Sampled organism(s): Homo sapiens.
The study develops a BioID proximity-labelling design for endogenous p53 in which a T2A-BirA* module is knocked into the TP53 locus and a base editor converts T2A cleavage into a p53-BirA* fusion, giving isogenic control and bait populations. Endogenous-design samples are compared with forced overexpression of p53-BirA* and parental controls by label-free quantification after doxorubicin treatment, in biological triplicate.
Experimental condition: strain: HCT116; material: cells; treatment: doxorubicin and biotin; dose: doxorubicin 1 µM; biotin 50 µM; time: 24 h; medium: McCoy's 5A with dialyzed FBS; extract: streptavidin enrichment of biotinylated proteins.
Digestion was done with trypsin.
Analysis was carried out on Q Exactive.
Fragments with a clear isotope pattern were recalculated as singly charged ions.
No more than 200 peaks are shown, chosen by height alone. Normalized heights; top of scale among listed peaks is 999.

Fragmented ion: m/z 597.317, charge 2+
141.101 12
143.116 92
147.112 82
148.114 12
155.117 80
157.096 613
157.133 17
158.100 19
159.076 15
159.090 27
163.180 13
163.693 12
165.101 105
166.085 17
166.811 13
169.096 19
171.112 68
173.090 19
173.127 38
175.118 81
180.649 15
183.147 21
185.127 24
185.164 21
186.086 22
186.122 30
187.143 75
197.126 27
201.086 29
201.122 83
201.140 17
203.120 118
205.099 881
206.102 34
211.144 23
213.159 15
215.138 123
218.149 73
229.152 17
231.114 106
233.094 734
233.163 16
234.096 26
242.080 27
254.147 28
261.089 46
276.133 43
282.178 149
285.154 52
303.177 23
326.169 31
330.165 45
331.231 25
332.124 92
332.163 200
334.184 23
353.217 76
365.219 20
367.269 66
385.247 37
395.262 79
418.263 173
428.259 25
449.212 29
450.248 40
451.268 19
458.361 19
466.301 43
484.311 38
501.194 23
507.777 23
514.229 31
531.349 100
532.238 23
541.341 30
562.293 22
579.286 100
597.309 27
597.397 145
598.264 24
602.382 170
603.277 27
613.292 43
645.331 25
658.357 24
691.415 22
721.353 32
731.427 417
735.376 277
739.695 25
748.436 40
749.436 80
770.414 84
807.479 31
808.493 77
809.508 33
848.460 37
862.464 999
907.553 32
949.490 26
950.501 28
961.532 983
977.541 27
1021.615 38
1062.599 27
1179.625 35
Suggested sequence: TMVMEALSLAK
ID confidence: 99%
PTMs: none | Elemental formula: C51H92N12O16S2 | Theoretical neutral mass: 1192.6196 Da | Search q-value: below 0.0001 | Observed mass: 1192.619 Da | Order not fixed by the main ion series: T1-M2
Marked peaks: {"147.112": "y1", "148.114": "y1 13C", "157.133": "internal-AL-CO", "173.090": "internal-EA-CO", "185.127": "internal-AL", "201.086": "internal-EA", "201.122": "y2-NH3", "203.120": "internal-MV-CO", "205.099": "a2", "206.102": "a2 13C", "218.149": "y2", "231.114": "internal-MV", "233.094": "b2", "234.096": "b2 13C", "261.089": "internal-ME", "331.231": "y3", "332.124": "internal-MEA", "332.163": "b3", "418.263": "y4", "531.349": "y5", "597.309": "precursor^2", "602.382": "y6", "731.427": "y7", "862.464": "y8", "961.532": "y9"}